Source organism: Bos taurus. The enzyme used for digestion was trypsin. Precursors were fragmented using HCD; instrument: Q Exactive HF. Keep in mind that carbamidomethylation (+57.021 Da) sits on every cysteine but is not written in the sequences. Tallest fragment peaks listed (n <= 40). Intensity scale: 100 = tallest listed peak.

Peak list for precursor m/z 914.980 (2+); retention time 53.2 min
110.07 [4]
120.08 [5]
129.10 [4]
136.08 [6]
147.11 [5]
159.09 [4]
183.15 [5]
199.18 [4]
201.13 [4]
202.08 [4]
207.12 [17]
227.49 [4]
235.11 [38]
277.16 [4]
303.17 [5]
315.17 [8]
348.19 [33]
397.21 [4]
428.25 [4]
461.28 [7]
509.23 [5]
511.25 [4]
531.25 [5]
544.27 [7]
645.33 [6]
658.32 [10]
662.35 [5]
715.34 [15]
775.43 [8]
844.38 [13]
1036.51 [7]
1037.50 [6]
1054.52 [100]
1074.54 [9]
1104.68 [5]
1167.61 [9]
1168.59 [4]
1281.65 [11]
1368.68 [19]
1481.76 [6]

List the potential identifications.
AYLLSNIPIEGNFSYK
Assignment confidence: 0.99
Competing matches: none

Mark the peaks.
y1 147.11 | y3 397.21 | y4 544.27 | y5 658.32 | y6 715.34 | y7 844.38 | y9 1054.52 | y10 1167.61 | y11 1281.65 | y12 1368.68 | y13 1481.76 | b3 348.19 | b4 461.28 | b6 662.35 | b7 775.43 | y1-H2O 129.10 | y9-H2O 1036.51 | y9-NH3 1037.50 | b6-NH3 645.33 | internal-SN 202.08 | internal-LSN 315.17 | internal-LLSN 428.25 | internal-PIEGN 511.25 | F immonium 120.08 | Y immonium 136.08

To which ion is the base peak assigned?
The peak at m/z 1054.52 is y9: the last 9 residues (PIEGNFSYK), charge 1+.

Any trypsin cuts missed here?
There are none.